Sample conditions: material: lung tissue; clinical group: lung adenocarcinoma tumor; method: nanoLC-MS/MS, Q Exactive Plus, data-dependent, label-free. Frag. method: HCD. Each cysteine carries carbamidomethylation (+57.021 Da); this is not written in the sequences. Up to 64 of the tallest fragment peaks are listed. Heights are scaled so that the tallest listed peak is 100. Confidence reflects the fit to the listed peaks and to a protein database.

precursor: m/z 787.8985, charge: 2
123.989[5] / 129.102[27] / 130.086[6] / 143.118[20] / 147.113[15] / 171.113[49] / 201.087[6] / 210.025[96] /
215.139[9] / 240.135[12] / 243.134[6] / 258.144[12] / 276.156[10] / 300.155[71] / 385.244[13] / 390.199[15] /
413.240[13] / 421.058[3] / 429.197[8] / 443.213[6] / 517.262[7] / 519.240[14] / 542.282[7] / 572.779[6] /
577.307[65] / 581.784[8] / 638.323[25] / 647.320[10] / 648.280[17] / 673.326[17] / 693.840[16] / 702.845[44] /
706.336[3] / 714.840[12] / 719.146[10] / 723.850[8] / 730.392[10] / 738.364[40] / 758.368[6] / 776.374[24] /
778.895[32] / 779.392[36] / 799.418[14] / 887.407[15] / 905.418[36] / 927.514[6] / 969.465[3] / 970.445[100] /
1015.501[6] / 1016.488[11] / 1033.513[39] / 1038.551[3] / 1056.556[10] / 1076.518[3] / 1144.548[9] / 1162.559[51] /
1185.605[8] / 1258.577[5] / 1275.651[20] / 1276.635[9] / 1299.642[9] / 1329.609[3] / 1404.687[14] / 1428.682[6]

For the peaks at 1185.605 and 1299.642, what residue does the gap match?
Subtraction gives 114.037, which matches the residue mass of asparagine (N) (114.043).

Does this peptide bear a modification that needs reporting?
No reportable modification.

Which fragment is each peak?
y1 +K 147.11, y2 +E 276.16, y3 +N 390.20, y4 +E 519.24, y5 +E 648.28, y6 +K 776.37, y7 +E 905.42, y8 +K 1033.51, y8^2 517.26, y9 +E 1162.56, y9^2 581.78, y10 +I 1275.65, y10^2 638.32, y11 +E 1404.69, y11^2 702.85, y12^2 +A 738.36, b2 +VA 171.11, b3 +E 300.16, b4 +I 413.24, b5 +E 542.28, b7 +KE 799.42, b8 +K 927.51, b9 +E 1056.56, b10 +E 1185.61, b11 +N 1299.64, b12 +E 1428.68, b12^2 714.84, y1-H2O 129.10, y1-NH3 130.09, y2-H2O 258.14, y6-H2O 758.37, y7-H2O 887.41, y8-H2O 1015.50, y8-NH3 1016.49, y9-H2O 1144.55, y9-H2O^2 572.78, y11-H2O^2 693.84, b9-H2O 1038.55, b12-NH3^2 706.34, a2 143.12, a4 385.24, precursor-H2O^2 778.90, precursor-NH3^2 779.39, internal-AE 201.09, internal-EI-CO 215.14, internal-EI 243.13, internal-AEIE 443.21

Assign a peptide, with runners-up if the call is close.
- VAEIEKEKEENEK (very strong)

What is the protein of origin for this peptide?
Proteasome subunit alpha type-7 (PSMA7, O14818), residues 229 to 241.